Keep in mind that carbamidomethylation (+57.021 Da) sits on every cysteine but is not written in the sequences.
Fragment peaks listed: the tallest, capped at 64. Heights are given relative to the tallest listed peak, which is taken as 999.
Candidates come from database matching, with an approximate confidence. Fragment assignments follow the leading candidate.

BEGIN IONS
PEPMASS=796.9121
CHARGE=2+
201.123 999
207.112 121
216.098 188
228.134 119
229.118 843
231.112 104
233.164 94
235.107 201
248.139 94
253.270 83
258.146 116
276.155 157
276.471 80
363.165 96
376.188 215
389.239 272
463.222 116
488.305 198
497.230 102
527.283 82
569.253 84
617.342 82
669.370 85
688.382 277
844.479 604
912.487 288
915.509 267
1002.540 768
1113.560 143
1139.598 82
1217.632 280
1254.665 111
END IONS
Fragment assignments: 201.123 is a2; 207.112 is FS-CO internal; 216.098 is SQ internal; 228.134 is AGV internal; 229.118 is b2; 235.107 is FS internal; 258.146 is y2-H2O; 276.155 is y2; 363.165 is FSQ internal; 376.188 is b3; 389.239 is y3; 463.222 is b4; 488.305 is y4; 617.342 is y5; 688.382 is y6; 844.479 is y8; 915.509 is y9; 1002.540 is y10; 1113.560 is y11-NH3; 1217.632 is y12
Plausible peptides:
1) DIFSQSAGVAEVIEK - 0.99
Formula: C70H113N17O25 | Calculated monoisotopic mass: 1591.8094 Da | Mass error: +0.2 ppm | Matched intensity: 82% | Protein match: DNA-directed RNA polymerase subunit beta' (rpoC2, B1XHW1) | Position in protein: 657-671 | Order taken from the database: D1-I2, G8-V9, E14-K15

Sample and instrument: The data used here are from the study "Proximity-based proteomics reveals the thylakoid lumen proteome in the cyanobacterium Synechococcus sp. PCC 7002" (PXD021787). Species listed for the study: Synechococcus sp. and Picosynechococcus sp. PCC 7002. In vivo biotin-phenol/H2O2 labelling, bead-beating lysis in RIPA buffer, streptavidin bead enrichment, on-bead trypsin digestion, STAGE-tip desalting; nanoLC on BEH C18 with a 160 min gradient, Q Exactive HF-X top-12 DDA; MaxQuant LFQ. Sample details: strain: PCC 7002; material: cells; medium: A+ medium, 37 °C, continuous light; treatment: biotin-phenol 2.5 mM 30 min then H2O2 10 mM 1 min (APEX2 labelling); extract: streptavidin enrichment of biotinylated proteins, on-bead trypsin digest. Digestion enzyme: trypsin. The mass spectrometer used for acquisition was Q Exactive HF-X. Note that fragments of known charge are reported as if singly charged.